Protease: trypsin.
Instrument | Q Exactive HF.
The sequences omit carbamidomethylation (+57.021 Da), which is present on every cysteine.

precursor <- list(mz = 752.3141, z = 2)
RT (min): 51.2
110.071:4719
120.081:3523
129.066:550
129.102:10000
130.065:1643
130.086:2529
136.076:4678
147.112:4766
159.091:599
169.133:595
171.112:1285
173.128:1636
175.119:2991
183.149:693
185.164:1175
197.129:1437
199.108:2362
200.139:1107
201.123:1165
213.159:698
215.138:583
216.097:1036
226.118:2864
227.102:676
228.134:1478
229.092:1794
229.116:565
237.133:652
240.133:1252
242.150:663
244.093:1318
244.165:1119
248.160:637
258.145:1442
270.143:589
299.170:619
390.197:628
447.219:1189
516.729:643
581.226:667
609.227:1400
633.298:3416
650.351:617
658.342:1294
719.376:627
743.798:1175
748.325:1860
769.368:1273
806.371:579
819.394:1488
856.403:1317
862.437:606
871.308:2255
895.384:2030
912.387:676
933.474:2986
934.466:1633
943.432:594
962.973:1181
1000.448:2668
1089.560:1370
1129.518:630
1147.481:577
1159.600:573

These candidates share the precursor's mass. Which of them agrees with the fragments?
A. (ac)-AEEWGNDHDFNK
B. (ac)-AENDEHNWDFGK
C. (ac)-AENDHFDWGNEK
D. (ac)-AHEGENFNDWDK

(ac)-AENDHFDWGNEK, labeled C.

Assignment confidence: 99%
Matched peaks:
- 147.11: y1
- 390.20: y3
- 447.22: y4
- 633.30: y5
- 748.33: y6
- 516.73: y8++
- 1147.48: y9
- 609.23: b5
- 129.10: y1-H2O
- 130.09: y1-NH3
- 258.15: y2-H2O
- 581.23: a5
- 743.80: precursor-NH3++
- 110.07: Imm-H
- 120.08: Imm-F
- 159.09: Imm-W